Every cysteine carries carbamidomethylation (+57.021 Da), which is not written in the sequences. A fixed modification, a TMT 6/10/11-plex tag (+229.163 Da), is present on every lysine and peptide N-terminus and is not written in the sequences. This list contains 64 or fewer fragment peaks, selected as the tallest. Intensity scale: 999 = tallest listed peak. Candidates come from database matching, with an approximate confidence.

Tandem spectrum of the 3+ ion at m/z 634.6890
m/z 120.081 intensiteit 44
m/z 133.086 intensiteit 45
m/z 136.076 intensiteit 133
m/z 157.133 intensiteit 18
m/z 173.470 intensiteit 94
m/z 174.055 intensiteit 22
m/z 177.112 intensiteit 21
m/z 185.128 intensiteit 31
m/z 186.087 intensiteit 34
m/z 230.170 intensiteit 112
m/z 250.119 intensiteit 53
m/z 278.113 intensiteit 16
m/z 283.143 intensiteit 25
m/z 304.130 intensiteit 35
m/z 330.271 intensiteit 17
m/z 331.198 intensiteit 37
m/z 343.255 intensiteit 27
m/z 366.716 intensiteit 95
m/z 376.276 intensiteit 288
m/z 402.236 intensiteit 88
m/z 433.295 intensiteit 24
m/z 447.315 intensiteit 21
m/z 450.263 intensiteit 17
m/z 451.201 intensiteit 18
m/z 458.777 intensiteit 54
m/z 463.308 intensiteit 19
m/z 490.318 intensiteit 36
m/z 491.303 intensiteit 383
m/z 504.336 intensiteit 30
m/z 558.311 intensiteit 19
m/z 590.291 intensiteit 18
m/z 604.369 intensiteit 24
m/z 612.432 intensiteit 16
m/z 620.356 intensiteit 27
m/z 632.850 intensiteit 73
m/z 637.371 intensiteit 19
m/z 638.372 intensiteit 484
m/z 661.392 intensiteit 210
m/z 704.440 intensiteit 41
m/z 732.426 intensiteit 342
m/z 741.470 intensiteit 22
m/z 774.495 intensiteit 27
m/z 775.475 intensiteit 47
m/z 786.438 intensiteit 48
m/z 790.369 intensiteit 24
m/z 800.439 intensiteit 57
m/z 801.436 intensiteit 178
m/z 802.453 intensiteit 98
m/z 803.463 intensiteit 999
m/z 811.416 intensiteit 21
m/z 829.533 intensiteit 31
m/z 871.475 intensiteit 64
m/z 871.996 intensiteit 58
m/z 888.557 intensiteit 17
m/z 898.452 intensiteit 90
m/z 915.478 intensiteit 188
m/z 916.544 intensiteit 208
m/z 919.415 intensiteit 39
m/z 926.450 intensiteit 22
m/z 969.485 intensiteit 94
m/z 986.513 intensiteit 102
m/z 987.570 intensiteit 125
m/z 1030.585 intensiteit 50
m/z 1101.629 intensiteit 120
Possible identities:
- LFNGAALANYFDK | secure, 99%
Precursor error: -0.1 ppm
Protein: BRO1 domain-containing protein (CHLRE_01g004350v5, A0A2K3E4X9)
Species: Chlamydomonas reinhardtii
Measured neutral mass: 1901.045 Da
Identified fragments: 803.463 b6+ | 638.372 y3+ | 491.303 y2+ | 732.426 b5+ | 376.276 y1+ | 661.392 b4+ | 916.544 b7+ | 915.478 y5+ | 801.436 y4+ | 136.076 Imm-Y | 1101.629 b9+ | 230.170 whole tag | 986.513 y6+ | 969.485 y6-NH3+ | 898.452 y5-NH3+ | 250.119 int(NY-CO) | 786.438 b6-NH3+ | 120.081 Imm-F | 490.318 b2+ | 186.087 int(AN) | 185.128 int(AL) | 620.356 y3-H2O+ | 343.255 b1+ | 604.369 b3+ | 157.133 int(AL-CO) | 888.557 a7+ | 278.113 int(NY)

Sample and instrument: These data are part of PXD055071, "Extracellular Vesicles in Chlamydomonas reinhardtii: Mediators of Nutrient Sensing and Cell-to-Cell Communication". The specimen is from Chlamydomonas reinhardtii. Sample conditions: material: extracellular vesicles from culture medium. Peptides were produced with trypsin as the protease. The measurements used Orbitrap Fusion as the mass spectrometer and HCD for fragmentation.